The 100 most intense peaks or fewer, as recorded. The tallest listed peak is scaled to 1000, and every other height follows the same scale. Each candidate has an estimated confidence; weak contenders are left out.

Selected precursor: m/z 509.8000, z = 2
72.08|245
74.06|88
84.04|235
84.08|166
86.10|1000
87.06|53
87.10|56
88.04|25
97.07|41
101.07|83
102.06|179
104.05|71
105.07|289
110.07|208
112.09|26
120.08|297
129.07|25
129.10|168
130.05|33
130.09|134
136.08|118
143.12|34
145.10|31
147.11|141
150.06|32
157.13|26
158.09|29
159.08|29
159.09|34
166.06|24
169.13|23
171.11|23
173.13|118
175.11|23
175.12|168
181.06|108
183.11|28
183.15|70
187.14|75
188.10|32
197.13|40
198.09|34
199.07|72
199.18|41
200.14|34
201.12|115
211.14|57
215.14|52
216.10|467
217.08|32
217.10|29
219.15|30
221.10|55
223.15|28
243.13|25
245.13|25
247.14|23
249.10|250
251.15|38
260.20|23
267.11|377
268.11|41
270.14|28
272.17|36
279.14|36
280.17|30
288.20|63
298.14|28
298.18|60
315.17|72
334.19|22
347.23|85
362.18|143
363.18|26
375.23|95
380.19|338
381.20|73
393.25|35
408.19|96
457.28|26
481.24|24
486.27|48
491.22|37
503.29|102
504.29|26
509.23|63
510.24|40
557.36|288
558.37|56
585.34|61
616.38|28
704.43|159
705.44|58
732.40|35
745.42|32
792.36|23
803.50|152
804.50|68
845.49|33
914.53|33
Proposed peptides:
1) SQVFPLSLK	0.99
Modifications: none
Precursor mass error: -0.4 ppm
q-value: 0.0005
Protein: Plexin-D1 (Plxnd1, Q3UH93)
Location: 821-829
Protein's organism: Mus musculus
Observed mass: 1017.585 Da
Peak labels:
immonium L/I	86.10
b2	216.10
immonium F	120.08
y5	557.36
immonium V	72.08
immonium Q-NH3	84.04
y1-H2O	129.10
immonium K-NH3	84.08
y6	704.43
y7	803.50
y1	147.11
y1-NH3	130.09
y3	347.23
immonium Q	101.07
b2-NH3	199.07
b3	315.17
y7 M+1	804.50
internal-PLS	298.18
y6 M+1	705.44
y5 M+1	558.37
immonium L/I M+1	87.10
y7-H2O++	393.25
b2-H2O	198.09
y8-NH3	914.53
a2	188.10
internal-PLS-H2O	280.17
b2 M+1	217.10
b3-NH3	298.14
y8-H2O++	457.28
y2	260.20

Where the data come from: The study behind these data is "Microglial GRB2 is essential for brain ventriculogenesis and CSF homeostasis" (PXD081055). The sample originates from Mus musculus. Sample conditions: material: whole brain; genotype: wild type (Grb2 fl/fl control). Proteins were digested with trypsin. How were the spectra acquired? On Q Exactive Plus, using HCD.